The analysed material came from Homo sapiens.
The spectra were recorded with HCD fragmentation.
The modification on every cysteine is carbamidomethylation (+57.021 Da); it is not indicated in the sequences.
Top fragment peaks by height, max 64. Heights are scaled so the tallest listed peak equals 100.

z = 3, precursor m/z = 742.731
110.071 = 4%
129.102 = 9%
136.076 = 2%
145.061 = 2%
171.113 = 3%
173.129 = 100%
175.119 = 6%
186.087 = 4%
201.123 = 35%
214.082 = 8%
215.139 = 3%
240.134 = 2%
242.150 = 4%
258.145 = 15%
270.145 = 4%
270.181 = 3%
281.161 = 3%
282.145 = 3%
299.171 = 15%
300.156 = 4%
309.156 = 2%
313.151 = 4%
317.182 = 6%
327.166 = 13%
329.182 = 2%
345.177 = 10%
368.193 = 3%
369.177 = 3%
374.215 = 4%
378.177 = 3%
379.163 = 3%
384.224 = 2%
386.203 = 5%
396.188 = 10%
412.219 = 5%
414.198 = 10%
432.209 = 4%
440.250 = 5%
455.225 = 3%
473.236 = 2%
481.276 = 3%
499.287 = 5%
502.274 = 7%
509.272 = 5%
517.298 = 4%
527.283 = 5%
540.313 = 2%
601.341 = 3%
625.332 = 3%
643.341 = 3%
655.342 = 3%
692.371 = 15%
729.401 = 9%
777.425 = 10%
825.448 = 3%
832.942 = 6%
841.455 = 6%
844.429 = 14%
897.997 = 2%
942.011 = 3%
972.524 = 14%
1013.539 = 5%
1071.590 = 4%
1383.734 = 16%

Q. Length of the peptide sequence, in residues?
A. Number of residues: 21.

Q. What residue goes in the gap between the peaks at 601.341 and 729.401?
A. Between the peaks lies a gap of 128.060, matching glutamine (Q), for which the residue mass is 128.059.

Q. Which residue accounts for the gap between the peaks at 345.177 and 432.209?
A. A residue mass of 87.032, that of serine (S), matches the observed gap of 87.032.

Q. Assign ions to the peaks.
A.
y1	175.119
y3	374.215
y4	502.274
y5	601.341
y6	729.401
y7	844.429
y8	972.524
y9	1071.590
y12	1383.734
y12²⁺	692.371
y14²⁺	777.425
y15²⁺	841.455
y16²⁺	897.997
y19²⁺	1013.539
b2	201.123
b3	258.145
b4	345.177
b5	432.209
y15-NH3²⁺	832.942
b3-H2O	240.134
b4-H2O	327.166
b5-H2O	414.198
b6-H2O	527.283
b7-H2O	655.342
b9-H2O	825.448
a2	173.129
a4	317.182
GS internal	145.061
LG internal	171.113
QG internal	186.087
IQ internal	242.150
IQG internal	299.171
PTN internal	313.151
SIQ internal	329.182
SIQG internal	386.203
PTNV internal	412.219
PTNVK internal	540.313

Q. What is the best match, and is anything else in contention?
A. SLGSSIQGLPTNVKDQVQQAR, high

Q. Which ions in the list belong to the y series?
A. y1, y3, y4, y5, y6, y7, y8, y9, y12, y14, y15, y16 and y19.

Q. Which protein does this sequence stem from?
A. Perilipin-3 (PLIN3, O60664), residues 343 to 363.

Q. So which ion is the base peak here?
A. Assignment for m/z 173.129: a2, i.e. the first 2 residues (SL), charge 1+, minus CO.

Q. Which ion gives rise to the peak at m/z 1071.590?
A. Peak at m/z 1071.590, assigned y9: the last 9 residues (VKDQVQQAR), charge 1+.